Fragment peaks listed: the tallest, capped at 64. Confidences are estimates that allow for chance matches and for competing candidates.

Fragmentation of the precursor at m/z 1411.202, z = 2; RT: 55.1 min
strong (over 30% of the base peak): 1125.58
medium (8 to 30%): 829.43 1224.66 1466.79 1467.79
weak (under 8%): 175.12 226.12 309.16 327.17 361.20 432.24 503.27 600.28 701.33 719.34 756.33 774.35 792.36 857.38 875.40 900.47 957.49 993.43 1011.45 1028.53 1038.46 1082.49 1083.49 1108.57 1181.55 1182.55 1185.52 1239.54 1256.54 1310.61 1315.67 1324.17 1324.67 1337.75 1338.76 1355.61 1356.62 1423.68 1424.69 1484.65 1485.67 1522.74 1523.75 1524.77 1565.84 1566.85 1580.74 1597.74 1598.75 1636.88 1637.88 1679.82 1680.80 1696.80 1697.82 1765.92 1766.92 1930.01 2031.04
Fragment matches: 175.12 [y1], 361.20 [y2], 432.24 [y3], 503.27 [y4], 829.43 [y7], 900.47 [y8], 957.49 [y9], 1028.53 [y10], 1125.58 [y11], 1224.66 [y12], 1337.75 [y13], 1466.79 [y14], 1565.84 [y15], 1636.88 [y16], 1765.92 [y17], 1324.17 [y26^2+], 792.36 [b9], 1185.52 [b12], 1256.54 [b13], 1355.61 [b14], 1484.65 [b15], 1597.74 [b16], 1696.80 [b17], 1108.57 [y11-NH3], 1315.67 [y26-NH3^2+], 774.35 [b9-H2O], 875.40 [b10-H2O], 1038.46 [b11-H2O], 226.12 [internal-PGA], 309.16 [internal-PTQ-H2O], 327.17 [internal-PTQ], 1324.67 [y26^2+ M+1], 1338.76 [y13 M+1], 1467.79 [y14 M+1], 1566.85 [y15 M+1], 1598.75 [b16 M+1], 1637.88 [y16 M+1], 1766.92 [y17 M+1]
Top candidate: SSPGATGSFTYEAVELVPAGAPTQAAWR
ID confidence: 99%
Other possibilities: none in contention
Modified residues: none | Calculated monoisotopic mass: 2820.3719 Da | Intensity explained: 80% | Bonds covered: 17 of 27 | Protein: Phosphatidylinositol-3,5-bisphosphate 3-phosphatase MTMR14 (MTMR14, Q8NCE2) | Protein's organism: Homo sapiens | Precursor neutral mass: 2820.389 Da | Residues the ladder does not order: P3-F9, T10-Y11, P22-Q24

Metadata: Sampled organism(s): Homo sapiens. Acquired with HCD fragmentation.